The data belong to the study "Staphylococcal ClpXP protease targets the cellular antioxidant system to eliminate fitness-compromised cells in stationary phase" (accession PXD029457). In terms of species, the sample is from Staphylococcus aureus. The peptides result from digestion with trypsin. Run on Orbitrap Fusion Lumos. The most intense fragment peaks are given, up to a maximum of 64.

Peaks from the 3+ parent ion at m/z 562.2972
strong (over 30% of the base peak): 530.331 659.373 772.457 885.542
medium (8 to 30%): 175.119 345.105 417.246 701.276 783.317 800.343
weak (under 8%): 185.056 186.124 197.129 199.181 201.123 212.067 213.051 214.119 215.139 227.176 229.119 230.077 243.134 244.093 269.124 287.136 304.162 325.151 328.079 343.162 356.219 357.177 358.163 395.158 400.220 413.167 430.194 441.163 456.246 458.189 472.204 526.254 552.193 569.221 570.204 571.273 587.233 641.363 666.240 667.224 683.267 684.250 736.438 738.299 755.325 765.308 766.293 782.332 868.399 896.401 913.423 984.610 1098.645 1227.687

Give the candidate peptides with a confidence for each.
{"DNDLENVLLEIIER": 0.99}

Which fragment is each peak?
{"175.119": "y1", "186.124": "internal NV-CO", "199.181": "internal LL-CO", "201.123": "internal DL-CO", "212.067": "b2-H2O", "213.051": "b2-NH3", "214.119": "internal NV", "215.139": "internal LE-CO", "227.176": "internal LL", "229.119": "internal DL", "230.077": "b2", "243.134": "internal LE", "244.093": "internal EN", "287.136": "y2-NH3", "304.162": "y2", "328.079": "b3-NH3", "343.162": "internal NDL", "345.105": "b3", "356.219": "internal LLE", "357.177": "internal LEN", "358.163": "internal DLE", "400.220": "y3-NH3", "417.246": "y3", "430.194": "a4", "441.163": "b4-NH3", "456.246": "internal LENV", "458.189": "b4", "472.204": "internal NDLE", "530.331": "y4", "569.221": "b5-H2O", "570.204": "b5-NH3", "587.233": "b5", "641.363": "y5-H2O", "659.373": "y5", "683.267": "b6-H2O", "684.250": "b6-NH3", "701.276": "b6", "772.457": "y6", "782.332": "b7-H2O", "783.317": "b7-NH3", "800.343": "b7", "885.542": "y7", "896.401": "b8-NH3", "913.423": "b8", "984.610": "y8", "1098.645": "y9", "1227.687": "y10"}

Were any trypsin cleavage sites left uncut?
None present.

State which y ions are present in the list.
y1, y2, y3, y4, y5, y6, y7, y8, y9 and y10.

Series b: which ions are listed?
b2, b3, b4, b5, b6, b7 and b8.